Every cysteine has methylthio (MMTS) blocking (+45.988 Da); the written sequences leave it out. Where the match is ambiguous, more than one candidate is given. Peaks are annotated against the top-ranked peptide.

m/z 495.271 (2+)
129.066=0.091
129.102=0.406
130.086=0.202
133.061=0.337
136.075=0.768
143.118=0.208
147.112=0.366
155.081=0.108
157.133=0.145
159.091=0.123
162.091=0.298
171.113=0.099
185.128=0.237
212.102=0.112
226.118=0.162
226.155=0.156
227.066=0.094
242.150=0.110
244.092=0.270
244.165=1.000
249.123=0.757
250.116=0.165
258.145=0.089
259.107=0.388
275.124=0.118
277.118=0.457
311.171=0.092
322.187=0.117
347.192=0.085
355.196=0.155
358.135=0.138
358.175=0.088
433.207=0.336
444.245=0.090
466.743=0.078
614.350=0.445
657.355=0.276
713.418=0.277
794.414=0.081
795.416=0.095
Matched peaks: y1 = 147.112; y2 = 244.165; y4 = 444.245; y6 = 614.350; y7 = 713.418; b2 = 277.118; b4 = 433.207; y1-H2O = 129.102; y1-NH3 = 130.086; y2-H2O = 226.155; y3-H2O = 355.196; b2-H2O = 259.107; b3-H2O = 358.175; a1 = 162.091; a2 = 249.123; int GL-CO = 143.118; int LA-CO = 157.133; int GL = 171.113; int LA = 185.128; int GLA = 242.150; imm(Y) = 136.075
Assignment: [Delta:H(2)C(2)]-YSVGLAEPK
Est. probability: 90%
Mods: an acetaldehyde adduct on the N-terminus; Calculated mass: 988.5229 Da; Bonds covered: 6 of 8; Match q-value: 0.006; Organism: Marchantia polymorpha; Neutral mass: 988.527 Da; Order taken from the database: Y1-S2, A6-E7

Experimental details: Taxon: Marchantia polymorpha. The peptides come from proteins digested with trypsin. Fragmentation was carried out by HCD, with Orbitrap Exploris 480 as the instrument.